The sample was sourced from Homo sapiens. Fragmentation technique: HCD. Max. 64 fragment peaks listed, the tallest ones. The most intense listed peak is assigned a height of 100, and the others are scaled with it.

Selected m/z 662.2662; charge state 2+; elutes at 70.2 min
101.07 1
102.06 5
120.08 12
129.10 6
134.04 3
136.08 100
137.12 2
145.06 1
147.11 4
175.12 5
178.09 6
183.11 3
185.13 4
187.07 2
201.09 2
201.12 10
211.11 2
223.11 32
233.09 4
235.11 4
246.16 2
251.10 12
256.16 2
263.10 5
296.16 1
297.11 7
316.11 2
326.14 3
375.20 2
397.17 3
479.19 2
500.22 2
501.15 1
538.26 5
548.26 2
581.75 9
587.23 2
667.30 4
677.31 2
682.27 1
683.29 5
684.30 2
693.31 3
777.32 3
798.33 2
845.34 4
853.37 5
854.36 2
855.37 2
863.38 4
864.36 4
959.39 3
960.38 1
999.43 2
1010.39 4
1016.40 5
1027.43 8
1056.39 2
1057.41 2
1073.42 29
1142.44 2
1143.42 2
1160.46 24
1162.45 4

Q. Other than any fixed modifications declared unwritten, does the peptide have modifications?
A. None.

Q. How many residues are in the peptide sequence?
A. It contains 11 residues.

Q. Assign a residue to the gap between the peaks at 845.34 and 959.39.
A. That is a gap of 114.05, so it matches asparagine (N) (residue mass 114.04).

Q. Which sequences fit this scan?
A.
- YSGGNYRDNYD (confident)

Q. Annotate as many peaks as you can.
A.
134.04  y1 +D
297.11  y2 +Y
682.27  y5 +RDN
845.34  y6 +Y
959.39  y7 +N
1016.40  y8 +G
1073.42  y9 +G
1160.46  y10 +S
251.10  b2 +YS
479.19  b5 +GGN
1027.43  b9
1056.39  y9-NH3
1142.44  y10-H2O
1143.42  y10-NH3
233.09  b2-H2O
1010.39  b9-NH3
587.23  b10-NH3 2+
223.11  a2
999.43  a9
145.06  int(SG)
136.08  immonium Y

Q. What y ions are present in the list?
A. y1, y2, y5, y6, y7, y8, y9 and y10.

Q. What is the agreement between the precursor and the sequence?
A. Calc. m/z 662.2655, error +1.1 ppm.

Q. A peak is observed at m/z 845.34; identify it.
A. For m/z 845.34, the assignment is y6: the last 6 residues (YRDNYD), charge 1+.

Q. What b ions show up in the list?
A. b2, b5 and b9.